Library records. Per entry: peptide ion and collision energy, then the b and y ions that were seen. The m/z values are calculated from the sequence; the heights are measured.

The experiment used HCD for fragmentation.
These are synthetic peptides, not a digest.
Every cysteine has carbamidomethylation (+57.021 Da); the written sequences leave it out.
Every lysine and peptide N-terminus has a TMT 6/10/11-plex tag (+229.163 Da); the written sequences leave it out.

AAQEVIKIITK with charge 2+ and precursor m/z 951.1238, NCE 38
301.207;66 b1
372.244;52 b2
376.276;64 y1
477.323;77 y2
500.303;45 b3
530.878;16 y5^2
587.420;14 y6^2
590.407;55 y3
599.882;52 b7^2
629.346;100 b4
636.955;22 y7^2
656.424;45 b8^2
701.476;5 y8^2
703.492;44 y4
712.966;28 b9^2
728.414;84 b5
763.490;14 b10^2
765.505;11 y9^2
801.024;20 y10^2
841.498;55 b6
1060.749;43 y5
1173.833;29 y6
1198.756;58 b7
1272.902;18 y7
1311.840;36 b8
1401.944;14 y8
1424.924;21 b9
1525.972;8 b10
1530.003;8 y9
1601.040;11 y10

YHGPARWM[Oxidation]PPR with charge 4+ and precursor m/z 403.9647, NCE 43
175.119;39 y1
265.650;31 b2^2
272.172;14 y2
294.161;7 b3^2
304.506;2 b6^3
342.687;2 b4^2
366.533;2 b7^3
369.224;36 y3
378.206;2 b5^2
393.234;100 b1
456.256;6 b6^2
465.242;6 y7^2
513.769;3 y8^2
516.260;2 y4
530.292;8 b2
549.296;1 b7^2
587.314;11 b3
702.339;2 y5

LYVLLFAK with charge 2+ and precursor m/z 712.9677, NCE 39
343.254;81 b1
376.276;88 y1
447.313;58 y2
506.318;99 b2
594.381;85 y3
605.386;100 b3
707.465;66 y4
718.470;93 b4
820.549;52 y5
831.554;61 b5
919.618;24 y6
978.623;22 b6
1082.681;33 y7

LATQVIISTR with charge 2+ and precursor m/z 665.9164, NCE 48
175.119;65 y1
276.167;13 y2
343.254;51 b1
363.199;16 y3
414.291;41 b2
476.283;10 y4
515.339;38 b3
589.367;9 y5
643.398;100 b4
688.435;5 y6
742.466;49 b5
816.494;5 y7
855.550;10 b6
917.541;6 y8
988.579;12 y9

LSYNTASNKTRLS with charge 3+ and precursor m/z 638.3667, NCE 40
106.050;3 y1
219.134;7 y2
343.254;56 b1
375.235;10 y3
430.286;50 b2
476.283;13 y4
517.811;7 y7^2
553.330;9 y8^2
593.350;48 b3
603.854;7 y9^2
660.875;15 y10^2
707.393;58 b4
719.409;15 b9^2
742.407;15 y11^2
769.933;15 b10^2
785.923;48 y12^2
808.440;24 b5
833.541;4 y5
847.983;7 b11^2
879.477;100 b6
966.509;5 b7
1034.616;15 y7
1080.552;4 b8
1105.653;9 y8
1206.700;6 y9
1320.743;5 y10

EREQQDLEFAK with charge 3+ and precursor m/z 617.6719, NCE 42
258.161;7 b2^2
322.682;5 b3^2
359.213;10 b1
376.276;36 y1
386.711;4 b4^2
447.313;42 y2
450.740;7 b5^2
508.254;100 b6^2
515.314;3 b2
564.796;10 b7^2
594.381;29 y3
629.317;22 b8^2
644.357;11 b3
702.852;5 b9^2
723.424;17 y4
738.370;3 b10^2
746.901;2 y10^2
772.415;4 b4
836.508;11 y5
900.474;2 b5
951.535;3 y6
1015.501;13 b6
1128.585;2 b7
1257.627;3 b8